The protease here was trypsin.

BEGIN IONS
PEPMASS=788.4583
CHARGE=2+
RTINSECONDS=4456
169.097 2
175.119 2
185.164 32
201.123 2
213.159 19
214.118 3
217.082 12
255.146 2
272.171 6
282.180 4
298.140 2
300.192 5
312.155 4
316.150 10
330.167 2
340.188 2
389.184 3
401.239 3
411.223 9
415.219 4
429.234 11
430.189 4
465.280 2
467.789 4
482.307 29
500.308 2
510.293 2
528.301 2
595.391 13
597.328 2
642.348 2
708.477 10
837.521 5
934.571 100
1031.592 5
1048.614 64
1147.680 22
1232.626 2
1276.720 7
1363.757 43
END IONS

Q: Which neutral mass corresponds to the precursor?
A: Taking the proton mass 1.00728 off the m/z and then multiplying by 2 gives 1574.902 Da.

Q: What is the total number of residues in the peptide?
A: Its length is 14 residues.

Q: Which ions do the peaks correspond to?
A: y1 175.119 | y2 272.171 | y4 482.307 | y5 595.391 | y6 708.477 | y7 837.521 | y8 934.571 | y8^2+ 467.789 | y9 1048.614 | y10 1147.680 | y11 1276.720 | y12 1363.757 | b2 213.159 | b3 300.192 | b4 429.234 | b5 528.301 | b6 642.348 | y2-NH3 255.146 | y4-NH3 465.280 | y9-NH3 1031.592 | b3-H2O 282.180 | b4-H2O 411.223 | b5-H2O 510.293 | a2 185.164 | a4 401.239 | a5 500.308 | int IS 201.123 | int VN 214.118 | int SE 217.082 | int SEV-H2O 298.140 | int ISE-H2O 312.155 | int SEV 316.150 | int ISE 330.167 | int PEL 340.188

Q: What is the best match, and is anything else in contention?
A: VISEVNPELLPLPR 99%

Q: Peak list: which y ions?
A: y1, y2, y4, y5, y6, y7, y8, y9, y10, y11 and y12.